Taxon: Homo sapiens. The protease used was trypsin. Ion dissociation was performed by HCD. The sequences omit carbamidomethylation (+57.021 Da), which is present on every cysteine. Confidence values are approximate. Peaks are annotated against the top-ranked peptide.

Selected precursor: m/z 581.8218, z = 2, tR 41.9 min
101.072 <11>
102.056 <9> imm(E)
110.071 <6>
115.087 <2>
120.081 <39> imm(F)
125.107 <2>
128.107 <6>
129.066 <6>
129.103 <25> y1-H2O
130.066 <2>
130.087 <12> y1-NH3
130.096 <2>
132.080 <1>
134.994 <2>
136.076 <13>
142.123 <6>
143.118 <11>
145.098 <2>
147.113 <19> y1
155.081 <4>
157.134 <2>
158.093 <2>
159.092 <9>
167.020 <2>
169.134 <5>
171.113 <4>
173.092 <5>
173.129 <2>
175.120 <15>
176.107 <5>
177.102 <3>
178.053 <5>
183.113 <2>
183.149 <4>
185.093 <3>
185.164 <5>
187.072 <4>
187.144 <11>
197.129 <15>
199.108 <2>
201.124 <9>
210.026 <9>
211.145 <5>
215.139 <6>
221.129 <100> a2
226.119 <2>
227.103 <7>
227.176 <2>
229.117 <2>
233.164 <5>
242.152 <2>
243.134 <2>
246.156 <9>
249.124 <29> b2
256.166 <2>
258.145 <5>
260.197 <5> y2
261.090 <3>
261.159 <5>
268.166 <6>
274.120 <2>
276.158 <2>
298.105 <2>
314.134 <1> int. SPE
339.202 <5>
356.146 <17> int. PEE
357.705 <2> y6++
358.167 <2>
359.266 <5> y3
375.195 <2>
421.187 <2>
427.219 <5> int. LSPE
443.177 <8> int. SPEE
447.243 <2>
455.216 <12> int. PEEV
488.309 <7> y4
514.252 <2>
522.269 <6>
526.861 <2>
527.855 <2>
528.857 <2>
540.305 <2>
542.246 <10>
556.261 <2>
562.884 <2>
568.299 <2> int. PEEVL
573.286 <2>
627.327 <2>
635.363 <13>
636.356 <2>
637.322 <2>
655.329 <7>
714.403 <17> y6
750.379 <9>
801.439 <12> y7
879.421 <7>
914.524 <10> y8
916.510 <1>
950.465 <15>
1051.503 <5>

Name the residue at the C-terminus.
It is lysine (K).

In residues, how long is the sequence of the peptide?
Length: 10 residues.

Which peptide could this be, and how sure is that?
{"TFLSPEEVLK": "almost certain, 99%"}

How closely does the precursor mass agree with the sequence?
m/z calculated: 581.8213. Resulting error: +0.8 ppm.

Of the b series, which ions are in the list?
b2.

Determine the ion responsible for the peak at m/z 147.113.
What appears at m/z 147.113 is y1, namely the last residue (K), charge 1+.